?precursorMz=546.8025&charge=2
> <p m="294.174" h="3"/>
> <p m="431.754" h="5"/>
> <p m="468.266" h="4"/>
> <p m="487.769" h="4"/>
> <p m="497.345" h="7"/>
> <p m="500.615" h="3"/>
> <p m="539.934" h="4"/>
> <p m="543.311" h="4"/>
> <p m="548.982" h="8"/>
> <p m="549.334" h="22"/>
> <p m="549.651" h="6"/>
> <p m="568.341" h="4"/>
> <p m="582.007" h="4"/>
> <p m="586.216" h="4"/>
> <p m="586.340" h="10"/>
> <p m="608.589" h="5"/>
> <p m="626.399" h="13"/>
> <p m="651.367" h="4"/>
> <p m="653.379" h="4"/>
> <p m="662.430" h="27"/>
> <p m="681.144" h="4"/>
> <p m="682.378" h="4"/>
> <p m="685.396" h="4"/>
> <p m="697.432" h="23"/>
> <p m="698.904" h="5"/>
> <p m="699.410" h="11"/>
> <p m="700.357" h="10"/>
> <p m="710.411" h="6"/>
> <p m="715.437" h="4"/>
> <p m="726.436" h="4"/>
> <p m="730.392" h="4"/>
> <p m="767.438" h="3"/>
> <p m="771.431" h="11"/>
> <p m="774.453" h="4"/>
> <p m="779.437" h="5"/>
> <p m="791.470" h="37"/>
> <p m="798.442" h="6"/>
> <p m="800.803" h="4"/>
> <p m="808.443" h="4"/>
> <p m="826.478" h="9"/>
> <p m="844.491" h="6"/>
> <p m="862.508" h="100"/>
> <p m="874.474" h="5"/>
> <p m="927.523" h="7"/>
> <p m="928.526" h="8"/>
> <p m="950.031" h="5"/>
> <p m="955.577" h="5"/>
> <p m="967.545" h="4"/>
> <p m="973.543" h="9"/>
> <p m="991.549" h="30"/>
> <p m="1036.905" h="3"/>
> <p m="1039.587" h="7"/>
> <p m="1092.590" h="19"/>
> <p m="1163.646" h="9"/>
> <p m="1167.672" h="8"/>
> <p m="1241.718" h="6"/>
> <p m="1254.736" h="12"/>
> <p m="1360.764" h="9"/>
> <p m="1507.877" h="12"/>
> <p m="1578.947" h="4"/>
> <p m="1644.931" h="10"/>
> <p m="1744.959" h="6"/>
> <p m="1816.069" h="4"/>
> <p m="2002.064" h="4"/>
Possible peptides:
1. TEAELRVKF	0.99
Modified residues: none | Elemental formula: C49H81N13O15 | Bonds covered: 6 of 8 | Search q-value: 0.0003 | Source protein: Conserved oligomeric Golgi complex subunit 8 (COG8, Q96MW5) | Residues: 239-247
Ion assignments:
y7++	431.754
y8-NH3++	487.769
internal-LRVK	497.345
y5+	662.430
b6+	700.357
y6+	791.470
y7-H2O+	844.491
y7+	862.508
b8+	927.523
b8+ 13C	928.526
y8-H2O+	973.543
y8+	991.549
precursor+	1092.590

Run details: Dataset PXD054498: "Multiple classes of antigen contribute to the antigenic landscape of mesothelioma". The sample material stems from Homo sapiens. Conditions of this sample: material: pleural effusion cells; clinical group: epithelioid malignant pleural mesothelioma; extract: HLA class I peptides (W6/32 immunoprecipitation). The samples were not digested with a protease. Which instrument? Bruker Daltonics timsTOF series.